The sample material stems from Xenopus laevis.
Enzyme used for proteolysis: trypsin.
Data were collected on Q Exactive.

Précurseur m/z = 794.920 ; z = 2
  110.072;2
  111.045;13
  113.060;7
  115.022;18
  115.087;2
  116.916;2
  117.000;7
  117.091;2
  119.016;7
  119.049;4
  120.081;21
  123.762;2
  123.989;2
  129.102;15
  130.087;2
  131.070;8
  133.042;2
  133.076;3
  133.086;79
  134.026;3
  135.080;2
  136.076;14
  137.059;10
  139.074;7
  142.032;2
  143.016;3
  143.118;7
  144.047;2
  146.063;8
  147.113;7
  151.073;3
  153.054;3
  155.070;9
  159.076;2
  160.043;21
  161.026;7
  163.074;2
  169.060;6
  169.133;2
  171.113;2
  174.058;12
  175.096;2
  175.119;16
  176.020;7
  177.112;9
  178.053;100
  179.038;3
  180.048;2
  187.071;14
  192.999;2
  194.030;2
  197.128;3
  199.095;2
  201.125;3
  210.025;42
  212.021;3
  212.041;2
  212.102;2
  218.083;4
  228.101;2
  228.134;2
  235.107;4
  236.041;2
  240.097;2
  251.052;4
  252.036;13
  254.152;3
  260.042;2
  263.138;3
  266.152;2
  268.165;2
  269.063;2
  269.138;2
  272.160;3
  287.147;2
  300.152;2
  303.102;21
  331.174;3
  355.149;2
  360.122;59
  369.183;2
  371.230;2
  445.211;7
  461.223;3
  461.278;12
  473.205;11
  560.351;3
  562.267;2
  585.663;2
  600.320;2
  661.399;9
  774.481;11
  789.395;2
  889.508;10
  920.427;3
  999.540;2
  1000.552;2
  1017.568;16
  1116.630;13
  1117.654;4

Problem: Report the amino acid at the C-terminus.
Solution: R (arginine).

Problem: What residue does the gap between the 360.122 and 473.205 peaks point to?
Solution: The match is leucine or isoleucine (L/I): gap 113.083, residue mass 113.084.

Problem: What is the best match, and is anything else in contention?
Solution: (+42.01)-MEGIVQDITVGTKR
Confidence in the match: 99%
Could also be: none

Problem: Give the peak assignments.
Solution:
146.063 → a1+
174.058 → b1+
175.119 → y1+
300.152 → internal EGI
303.102 → b2+
360.122 → b3+
371.230 → internal ITVG
445.211 → a4+
461.278 → y4+
473.205 → b4+
560.351 → y5+
661.399 → y6+
774.481 → y7+
889.508 → y8+
1017.568 → y9+
1116.630 → y10+